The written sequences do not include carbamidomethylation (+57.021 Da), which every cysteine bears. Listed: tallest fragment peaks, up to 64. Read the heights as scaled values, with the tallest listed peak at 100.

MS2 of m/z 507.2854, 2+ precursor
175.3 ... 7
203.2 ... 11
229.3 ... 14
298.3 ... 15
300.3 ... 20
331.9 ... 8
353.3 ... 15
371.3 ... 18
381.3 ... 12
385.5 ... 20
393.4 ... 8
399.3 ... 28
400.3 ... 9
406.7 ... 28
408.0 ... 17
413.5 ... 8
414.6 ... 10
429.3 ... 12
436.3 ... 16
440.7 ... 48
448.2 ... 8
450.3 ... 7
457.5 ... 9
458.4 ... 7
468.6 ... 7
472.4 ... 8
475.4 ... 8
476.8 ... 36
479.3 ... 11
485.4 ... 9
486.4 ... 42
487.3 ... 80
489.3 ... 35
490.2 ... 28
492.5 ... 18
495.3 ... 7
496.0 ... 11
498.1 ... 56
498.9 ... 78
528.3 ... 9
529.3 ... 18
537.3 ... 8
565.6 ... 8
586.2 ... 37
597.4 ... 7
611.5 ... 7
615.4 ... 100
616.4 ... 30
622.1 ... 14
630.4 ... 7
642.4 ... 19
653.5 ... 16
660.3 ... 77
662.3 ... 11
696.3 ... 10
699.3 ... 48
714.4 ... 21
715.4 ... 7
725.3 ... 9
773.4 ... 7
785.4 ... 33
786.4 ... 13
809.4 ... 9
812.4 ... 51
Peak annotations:
175.3 y1 +R
486.4 y4 +TPL
615.4 y5 +E
714.4 y6 +V
785.4 y7 +A
393.4 y7^2
229.3 b2 +LD
300.3 b3 +A
399.3 b4 +V
528.3 b5 +E
597.4 y5-H2O
381.3 b4-H2O
611.5 b6-H2O
498.1 precursor-H2O^2
400.3 b4+i
616.4 y5+i
715.4 y6+i
786.4 y7+i
ID: LDAVETPLR (0.99)
Chemical formula: C44H76N12O15; Monoisotopic mass: 1012.5553 Da; Precursor error: +0.9 ppm; Backbone bonds with an ion: 5 of 8; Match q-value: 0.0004; Protein: Uncharacterized protein (CHLRE_02g110450v5, A8I3E4); Protein's organism: Chlamydomonas reinhardtii; Measured neutral mass: 1012.556 Da; Order not fixed by the main ion series: L1-D2, T6-L8

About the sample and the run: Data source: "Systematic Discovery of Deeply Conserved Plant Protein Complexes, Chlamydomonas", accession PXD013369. Biological source: Chlamydomonas reinhardtii. Sample details: run type: fraction series; material: whole cells; fraction: 50. Digestion was done with trypsin. Fragmentation = CID. The fragment scans are low resolution (about ±0.5 m/z).